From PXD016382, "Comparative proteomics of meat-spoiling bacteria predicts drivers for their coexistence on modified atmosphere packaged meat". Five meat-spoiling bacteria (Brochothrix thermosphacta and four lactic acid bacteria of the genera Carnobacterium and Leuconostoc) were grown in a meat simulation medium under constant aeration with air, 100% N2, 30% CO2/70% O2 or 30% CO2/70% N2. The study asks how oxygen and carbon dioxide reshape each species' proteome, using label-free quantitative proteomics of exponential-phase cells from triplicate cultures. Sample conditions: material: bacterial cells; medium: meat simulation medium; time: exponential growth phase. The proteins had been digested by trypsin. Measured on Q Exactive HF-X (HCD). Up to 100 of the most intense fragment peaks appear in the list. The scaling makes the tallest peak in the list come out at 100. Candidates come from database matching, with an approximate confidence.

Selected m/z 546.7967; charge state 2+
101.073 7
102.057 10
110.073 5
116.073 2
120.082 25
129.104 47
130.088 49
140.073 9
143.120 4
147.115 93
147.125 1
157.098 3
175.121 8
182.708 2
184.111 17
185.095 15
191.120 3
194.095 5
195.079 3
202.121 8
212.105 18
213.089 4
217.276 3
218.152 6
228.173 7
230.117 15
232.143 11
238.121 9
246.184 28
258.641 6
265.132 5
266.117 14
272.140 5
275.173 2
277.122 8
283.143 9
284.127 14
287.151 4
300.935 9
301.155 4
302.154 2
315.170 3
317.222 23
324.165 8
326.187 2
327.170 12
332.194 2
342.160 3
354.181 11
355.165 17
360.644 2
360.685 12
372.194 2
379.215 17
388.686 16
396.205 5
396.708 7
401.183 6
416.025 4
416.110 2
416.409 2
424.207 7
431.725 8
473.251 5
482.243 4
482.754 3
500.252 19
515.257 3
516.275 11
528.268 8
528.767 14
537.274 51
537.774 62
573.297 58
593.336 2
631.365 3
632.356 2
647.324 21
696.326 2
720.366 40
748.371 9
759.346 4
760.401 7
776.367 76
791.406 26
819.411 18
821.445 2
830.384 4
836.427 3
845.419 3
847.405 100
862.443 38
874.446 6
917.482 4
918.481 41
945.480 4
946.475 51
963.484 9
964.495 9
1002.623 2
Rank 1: RDEVFEAVK (confident)
Calculated mass: 1091.5611 Da; Mass error: +16.2 ppm; Matched intensity: 49%; Bond coverage: 7 of 8; Precursor neutral mass: 1091.579 Da; Order not shown by the fragments: R1-D2
Ions assigned: 102.057 is immonium E | 120.082 is immonium F | 129.104 is y1-H2O | 130.088 is y1-NH3 | 147.115 is y1 | 228.173 is y2-H2O | 246.184 is y2 | 272.140 is b2 | 277.122 is int FE | 317.222 is y3 | 324.165 is b5^2 | 388.686 is b6^2 | 401.183 is b3 | 424.207 is b7^2 | 482.243 is b4-H2O | 500.252 is b4 | 593.336 is y5 | 647.324 is b5 | 748.371 is a6 | 759.346 is b6-NH3 | 776.367 is b6 | 819.411 is a7 | 821.445 is y7 | 830.384 is b7-NH3 | 847.405 is b7 | 918.481 is a8 | 946.475 is b8
Probably co-isolated: QTAAFGHFGR (2+), giving 175.121 is y1 | 230.117 is b2 | 232.143 is y2 | 301.155 is b3 | 372.194 is b4 | 379.215 is y3 | 516.275 is y4 | 573.297 is y5 | 720.366 is y6 | 791.406 is y7 | 862.443 is y8